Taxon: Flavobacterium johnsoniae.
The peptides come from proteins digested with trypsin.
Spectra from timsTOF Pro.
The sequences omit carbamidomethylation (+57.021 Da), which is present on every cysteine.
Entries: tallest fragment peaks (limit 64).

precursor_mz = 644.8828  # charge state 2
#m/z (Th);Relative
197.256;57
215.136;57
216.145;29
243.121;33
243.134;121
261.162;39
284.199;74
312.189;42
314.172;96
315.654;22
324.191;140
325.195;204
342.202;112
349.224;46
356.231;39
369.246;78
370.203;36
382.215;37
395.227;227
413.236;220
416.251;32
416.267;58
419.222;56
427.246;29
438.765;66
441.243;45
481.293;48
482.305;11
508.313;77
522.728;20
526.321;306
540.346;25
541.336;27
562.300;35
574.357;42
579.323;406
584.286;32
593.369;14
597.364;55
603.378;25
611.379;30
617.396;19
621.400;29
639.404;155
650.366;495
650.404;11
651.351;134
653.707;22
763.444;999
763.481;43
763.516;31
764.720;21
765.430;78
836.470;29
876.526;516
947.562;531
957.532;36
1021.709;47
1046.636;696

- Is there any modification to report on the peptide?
  The answer is no.

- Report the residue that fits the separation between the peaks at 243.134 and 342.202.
  The peaks are 99.068 apart, matching valine (V) with residue mass 99.068.

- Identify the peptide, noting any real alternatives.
  EIVALIAYIQR
Certainty: 99%
Runners-up: none

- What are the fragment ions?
  y3 416.267, y4 579.323, y5 650.366, y6 763.444, y7 876.526, y7²⁺ 438.765, y8 947.562, y9 1046.636, b2 243.134, b3 342.202, b4 413.236, b5 526.321, b6 639.404, y4-NH3 562.300, b3-H2O 324.191, b4-H2O 395.227, b5-H2O 508.313, b6-H2O 621.400, a2 215.136, internal-ALIA 369.246

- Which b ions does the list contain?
  b2, b3, b4, b5 and b6.